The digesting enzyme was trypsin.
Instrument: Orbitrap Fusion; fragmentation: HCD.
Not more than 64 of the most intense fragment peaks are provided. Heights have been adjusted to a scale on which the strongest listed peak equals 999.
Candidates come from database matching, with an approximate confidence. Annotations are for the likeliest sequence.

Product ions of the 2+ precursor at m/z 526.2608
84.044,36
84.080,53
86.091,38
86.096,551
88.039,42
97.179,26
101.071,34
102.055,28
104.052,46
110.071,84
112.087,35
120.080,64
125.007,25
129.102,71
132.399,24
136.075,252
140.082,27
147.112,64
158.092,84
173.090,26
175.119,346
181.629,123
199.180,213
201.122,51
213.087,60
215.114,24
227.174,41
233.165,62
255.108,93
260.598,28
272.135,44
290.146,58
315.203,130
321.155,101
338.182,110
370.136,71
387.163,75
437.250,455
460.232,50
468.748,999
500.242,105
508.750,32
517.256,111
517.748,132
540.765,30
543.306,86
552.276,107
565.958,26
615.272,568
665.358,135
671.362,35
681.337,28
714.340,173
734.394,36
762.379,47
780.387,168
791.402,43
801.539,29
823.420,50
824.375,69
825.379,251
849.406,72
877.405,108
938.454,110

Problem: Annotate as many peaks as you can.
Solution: y1 175.119 | y2 338.182 | y3 437.250 | y4 552.276 | y5 665.358 | y6 780.387 | y7++ 468.748 | b2 272.135 | b3 387.163 | b4 500.242 | b5 615.272 | b6 714.340 | b7 877.405 | y1-NH3 158.092 | y2-NH3 321.155 | y6-H2O 762.379 | y7-NH3++ 460.232 | b2-NH3 255.108 | b3-NH3 370.136 | a1 88.039 | a7 849.406 | parent-H2O++ 517.256 | parent-NH3++ 517.748 | imm L/I 86.096 | imm R-NH3 112.087 | imm Y 136.075

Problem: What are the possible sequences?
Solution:
1. DRDLDVYR 99%

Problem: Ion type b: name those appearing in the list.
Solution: b2, b3, b4, b5, b6 and b7.

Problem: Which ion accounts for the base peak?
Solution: The identity of the m/z 468.748 peak is y7++: the last 7 residues (RDLDVYR), charge 2+.

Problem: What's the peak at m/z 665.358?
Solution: m/z 665.358 is assigned as y5, that is, the last 5 residues (LDVYR), charge 1+.

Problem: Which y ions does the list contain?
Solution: y1, y2, y3, y4, y5, y6 and y7.